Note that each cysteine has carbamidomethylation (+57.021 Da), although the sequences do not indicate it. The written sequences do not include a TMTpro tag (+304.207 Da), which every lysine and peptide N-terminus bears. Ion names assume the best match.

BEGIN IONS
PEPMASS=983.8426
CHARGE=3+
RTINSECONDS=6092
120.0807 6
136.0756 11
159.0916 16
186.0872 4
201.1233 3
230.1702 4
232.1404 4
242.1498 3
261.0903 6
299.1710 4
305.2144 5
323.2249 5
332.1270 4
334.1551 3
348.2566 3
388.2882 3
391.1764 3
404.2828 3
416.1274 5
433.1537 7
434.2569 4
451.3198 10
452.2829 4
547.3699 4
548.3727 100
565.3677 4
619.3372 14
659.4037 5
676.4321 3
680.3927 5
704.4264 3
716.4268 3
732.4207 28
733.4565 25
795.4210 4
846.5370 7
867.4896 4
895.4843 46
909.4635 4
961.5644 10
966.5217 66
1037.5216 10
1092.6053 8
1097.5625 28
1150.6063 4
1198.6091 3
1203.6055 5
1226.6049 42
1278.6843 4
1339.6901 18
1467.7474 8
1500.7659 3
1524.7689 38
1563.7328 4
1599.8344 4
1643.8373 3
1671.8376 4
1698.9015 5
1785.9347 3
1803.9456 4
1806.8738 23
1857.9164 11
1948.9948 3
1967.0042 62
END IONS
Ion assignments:
451.3198  y1 +K
548.3727  y2 +P
676.4321  y3 +Q
733.4565  y4 +G
846.5370  y5 +I
961.5644  y6 +D
1092.6053  y7 +M
1278.6843  y8 +W
434.2569  b1 +E
619.3372  b3 +GQ
732.4207  b4 +L
895.4843  b5 +Y
966.5217  b6 +A
1097.5625  b7 +M
1226.6049  b8 +E
1339.6901  b9 +L
1467.7474  b10 +Q
1524.7689  b11 +G
1671.8376  b12 +F
1857.9164  b13 +W
659.4037  y3-NH3
716.4268  y4-NH3
704.4264  a4
867.4896  a5
1198.6091  a8
1643.8373  a12
186.0872  int GQ
242.1498  int QL
261.0903  int ME
299.1710  int GQL
332.1270  int AME
334.1551  int FW
391.1764  int GFW
433.1537  int WMD
120.0807  imm F
136.0756  imm Y
159.0916  imm W
305.2144  tag ion
Proposed sequence: EGQLYAMELQGFWMDIGQPK (confidence 0.99)
Modified residues: only the fixed ones; Monoisotopic mass: 2948.5062 Da; Precursor mass error: -0.1 ppm; Species: Rattus norvegicus; Precursor neutral mass: 2948.506 Da; Order not shown by the fragments: G2-Q3

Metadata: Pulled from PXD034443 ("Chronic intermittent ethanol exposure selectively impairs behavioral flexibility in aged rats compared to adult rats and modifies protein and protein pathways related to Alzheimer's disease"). The origin of the sample is Rattus norvegicus. The sample: material: hippocampus; time: aged (70 weeks old at start); tmt mix: ethanol gavage and water gavage rats; fraction: 6. Proteolytic enzyme: trypsin. Run on Q Exactive HF.